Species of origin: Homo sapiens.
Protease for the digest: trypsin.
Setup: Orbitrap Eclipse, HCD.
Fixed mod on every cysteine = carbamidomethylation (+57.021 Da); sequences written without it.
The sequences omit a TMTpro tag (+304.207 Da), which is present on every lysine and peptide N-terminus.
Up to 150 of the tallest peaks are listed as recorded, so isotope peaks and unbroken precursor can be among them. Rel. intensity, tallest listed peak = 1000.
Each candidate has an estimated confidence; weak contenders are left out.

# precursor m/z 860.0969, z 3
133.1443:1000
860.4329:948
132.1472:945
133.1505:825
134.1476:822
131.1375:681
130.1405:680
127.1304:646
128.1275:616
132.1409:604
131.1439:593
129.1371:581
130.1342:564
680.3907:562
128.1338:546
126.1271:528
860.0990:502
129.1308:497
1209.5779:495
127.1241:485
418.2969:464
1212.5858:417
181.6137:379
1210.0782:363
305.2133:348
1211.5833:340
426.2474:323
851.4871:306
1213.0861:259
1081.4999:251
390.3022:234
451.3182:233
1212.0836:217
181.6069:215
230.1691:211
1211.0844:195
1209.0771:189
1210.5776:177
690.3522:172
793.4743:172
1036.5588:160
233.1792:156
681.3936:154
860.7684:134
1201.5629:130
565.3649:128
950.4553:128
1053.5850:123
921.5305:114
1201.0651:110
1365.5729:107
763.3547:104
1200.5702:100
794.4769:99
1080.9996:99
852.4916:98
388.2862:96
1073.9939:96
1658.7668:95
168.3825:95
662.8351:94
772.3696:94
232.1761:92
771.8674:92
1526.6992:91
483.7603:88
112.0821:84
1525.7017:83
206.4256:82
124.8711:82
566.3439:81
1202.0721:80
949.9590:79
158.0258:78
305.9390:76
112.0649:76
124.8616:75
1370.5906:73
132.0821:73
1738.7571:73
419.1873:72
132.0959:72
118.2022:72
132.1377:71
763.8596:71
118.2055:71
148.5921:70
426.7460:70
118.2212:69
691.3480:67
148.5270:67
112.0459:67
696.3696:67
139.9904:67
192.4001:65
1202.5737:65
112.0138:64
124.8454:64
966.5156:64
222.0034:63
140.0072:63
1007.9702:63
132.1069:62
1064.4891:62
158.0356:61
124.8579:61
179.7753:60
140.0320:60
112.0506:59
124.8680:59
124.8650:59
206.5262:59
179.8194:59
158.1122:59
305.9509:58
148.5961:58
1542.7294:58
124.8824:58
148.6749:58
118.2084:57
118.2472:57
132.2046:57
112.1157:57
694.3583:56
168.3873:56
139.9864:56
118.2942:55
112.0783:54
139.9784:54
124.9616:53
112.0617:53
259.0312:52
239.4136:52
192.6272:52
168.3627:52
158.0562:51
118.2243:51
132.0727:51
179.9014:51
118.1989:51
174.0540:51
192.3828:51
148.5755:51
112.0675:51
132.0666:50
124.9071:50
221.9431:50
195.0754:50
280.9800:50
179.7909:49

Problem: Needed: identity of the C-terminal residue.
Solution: Lysine (K)

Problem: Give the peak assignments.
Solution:
m/z 451.3182: y1 +K
m/z 566.3439: y2 +D
m/z 851.4871: y4 +ER
m/z 426.2474: y4^2+
m/z 966.5156: y5 +D
m/z 483.7603: y5^2+
m/z 662.8351: y8^2+ +TQE
m/z 1542.7294: y9 +W[+31.9898]
m/z 771.8674: y9^2+
m/z 949.9590: y12^2+ +LQD
m/z 1080.9996: y14^2+ +FD
m/z 418.2969: b1 +I
m/z 565.3649: b2 +F
m/z 680.3907: b3 +D
m/z 793.4743: b4 +L
m/z 921.5305: b5 +Q
m/z 1036.5588: b6 +D
m/z 1064.4891: b14^2+
m/z 1525.7017: y9-NH3
m/z 763.3547: y9-NH3^2+
m/z 390.3022: a1
m/z 860.0990: precursor^3+
m/z 305.2133: whole tag
m/z 126.1271: reporter ion
m/z 127.1241: reporter ion
m/z 127.1304: reporter ion
m/z 128.1275: reporter ion
m/z 128.1338: reporter ion
m/z 129.1308: reporter ion
m/z 129.1371: reporter ion
m/z 130.1342: reporter ion
m/z 130.1405: reporter ion
m/z 131.1375: reporter ion
m/z 131.1439: reporter ion
m/z 132.1377: reporter ion
m/z 132.1409: reporter ion
m/z 132.1472: reporter ion
m/z 133.1443: reporter ion
m/z 133.1505: reporter ion
m/z 134.1476: reporter ion
m/z 426.7460: y4^2+ iso1
m/z 681.3936: b3 iso1
m/z 763.8596: y9-NH3^2+ iso1
m/z 772.3696: y9^2+ iso1
m/z 794.4769: b4 iso1
m/z 852.4916: y4 iso1
m/z 860.4329: precursor^3+ iso1
m/z 860.7684: precursor^3+ iso2
m/z 950.4553: y12^2+ iso1
m/z 1081.4999: y14^2+ iso1
m/z 1526.6992: y9-NH3 iso1

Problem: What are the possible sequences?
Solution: IFDLQDW[+31.9898]TQEDERDK 90%

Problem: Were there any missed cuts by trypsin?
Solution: The count is 1, after R13.